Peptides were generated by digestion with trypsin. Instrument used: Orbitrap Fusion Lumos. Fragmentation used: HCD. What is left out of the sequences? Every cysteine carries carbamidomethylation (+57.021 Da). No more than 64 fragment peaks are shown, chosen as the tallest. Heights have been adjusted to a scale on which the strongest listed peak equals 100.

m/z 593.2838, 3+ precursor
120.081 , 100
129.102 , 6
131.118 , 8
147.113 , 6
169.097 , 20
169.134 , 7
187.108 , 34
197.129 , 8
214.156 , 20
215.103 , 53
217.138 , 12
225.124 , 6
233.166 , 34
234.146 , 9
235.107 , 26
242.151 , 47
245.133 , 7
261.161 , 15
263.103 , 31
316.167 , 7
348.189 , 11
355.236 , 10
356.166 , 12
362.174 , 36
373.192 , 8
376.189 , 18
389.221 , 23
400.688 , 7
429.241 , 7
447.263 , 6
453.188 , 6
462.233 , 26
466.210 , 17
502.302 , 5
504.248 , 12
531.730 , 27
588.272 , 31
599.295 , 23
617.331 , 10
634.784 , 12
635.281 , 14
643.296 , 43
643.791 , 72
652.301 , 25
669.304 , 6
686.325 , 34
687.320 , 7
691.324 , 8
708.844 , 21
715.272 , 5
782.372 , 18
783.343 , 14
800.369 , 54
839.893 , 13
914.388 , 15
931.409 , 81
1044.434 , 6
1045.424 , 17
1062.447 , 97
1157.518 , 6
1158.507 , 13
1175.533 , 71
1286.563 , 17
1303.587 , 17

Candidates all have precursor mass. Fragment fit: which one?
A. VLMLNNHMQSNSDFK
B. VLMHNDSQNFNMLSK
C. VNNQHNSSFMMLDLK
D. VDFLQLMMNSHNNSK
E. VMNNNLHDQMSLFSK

Choose D, VDFLQLMMNSHNNSK.

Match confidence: 99%
Identified fragments: 120.08 = imm. F, 129.10 = y1-H2O, 147.11 = y1, 187.11 = a2, 214.16 = internal LQ-CO, 215.10 = b2, 217.14 = internal LM-CO, 233.17 = internal FL-CO, 234.15 = y2, 235.11 = internal DF-CO, 242.15 = internal LQ, 245.13 = internal LM, 261.16 = internal FL, 263.10 = internal DF, 348.19 = y3, 355.24 = internal LQL, 362.17 = b3, 373.19 = internal QLM, 376.19 = internal DFL, 389.22 = internal FLQ, 400.69 = y7++, 453.19 = internal NSHN, 462.23 = y4, 466.21 = y8++, 502.30 = internal FLQL, 504.25 = internal DFLQ, 531.73 = y9++, 588.27 = y10++, 599.30 = y5, 643.30 = y11-H2O++, 643.79 = y11-NH3++, 652.30 = y11++, 669.30 = y6-NH3, 686.33 = y6, 708.84 = y12++, 782.37 = y13++, 783.34 = y7-NH3, 800.37 = y7, 839.89 = y14++, 914.39 = y8-NH3, 931.41 = y8, 1044.43 = y9-H2O, 1045.42 = y9-NH3, 1062.45 = y9, 1157.52 = y10-H2O, 1158.51 = y10-NH3, 1175.53 = y10, 1286.56 = y11-NH3, 1303.59 = y11